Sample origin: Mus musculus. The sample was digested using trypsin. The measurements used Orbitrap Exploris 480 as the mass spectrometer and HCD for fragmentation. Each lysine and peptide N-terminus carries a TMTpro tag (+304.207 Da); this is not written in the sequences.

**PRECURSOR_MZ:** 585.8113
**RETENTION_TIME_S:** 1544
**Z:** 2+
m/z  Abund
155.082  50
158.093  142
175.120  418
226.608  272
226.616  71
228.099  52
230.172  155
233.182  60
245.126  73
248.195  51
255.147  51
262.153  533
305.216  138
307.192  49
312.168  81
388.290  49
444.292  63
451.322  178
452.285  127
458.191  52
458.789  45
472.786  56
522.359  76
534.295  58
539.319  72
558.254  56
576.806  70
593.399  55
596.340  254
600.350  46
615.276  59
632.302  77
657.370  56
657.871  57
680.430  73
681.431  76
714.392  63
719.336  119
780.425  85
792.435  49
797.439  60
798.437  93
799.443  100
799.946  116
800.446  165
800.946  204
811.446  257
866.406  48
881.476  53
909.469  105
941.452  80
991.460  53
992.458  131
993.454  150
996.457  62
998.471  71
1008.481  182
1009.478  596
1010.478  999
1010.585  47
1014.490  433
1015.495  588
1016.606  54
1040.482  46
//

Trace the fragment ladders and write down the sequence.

The uncharged mass of the precursor at m/z 585.8113 (2+) is 1169.608 Da.

y series | from C-terminus | start H2O + H+ (19.018):
y1 175.120: +156.102 = R
y2 262.153: +87.033 = S
y? 632.302: +370.149 = a gap that this step does not resolve
y? 719.336: +87.034 = S
The gap from the last y ion to the whole peptide (MH+) is 451.28, which corresponds to F with the terminal +304.21

b series, N-terminal residue first, counted from a proton (1.007):
b1 452.285: +451.278 = F with the terminal +304.21
b2 539.319: +87.034 = S
b3 596.340: +57.021 = G
b5 780.425: +184.085 = a mass that would fit P + S
b6 909.469: +129.044 = E
Delta mass, final b ion to full peptide (MH+ minus water): 243.14 = a mass that would fit R + S

Partial sequence: FSG(184.085 Da)ESR.

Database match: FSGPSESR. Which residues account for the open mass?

184.085 = PS (calculated 184.085)
Its calculated mass is 1169.600 Da, and the precursor gives 1169.608.

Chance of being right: 99%
Peak annotations:
m/z 175.12: y1
m/z 262.15: y2
m/z 632.30: y6
m/z 719.34: y7
m/z 452.29: b1
m/z 539.32: b2
m/z 596.34: b3
m/z 780.43: b5
m/z 909.47: b6
m/z 158.09: y1-NH3
m/z 245.13: y2-NH3
m/z 558.25: y5-NH3
m/z 615.28: y6-NH3
m/z 881.48: a6
m/z 576.81: precursor-H2O^2
m/z 305.22: whole tag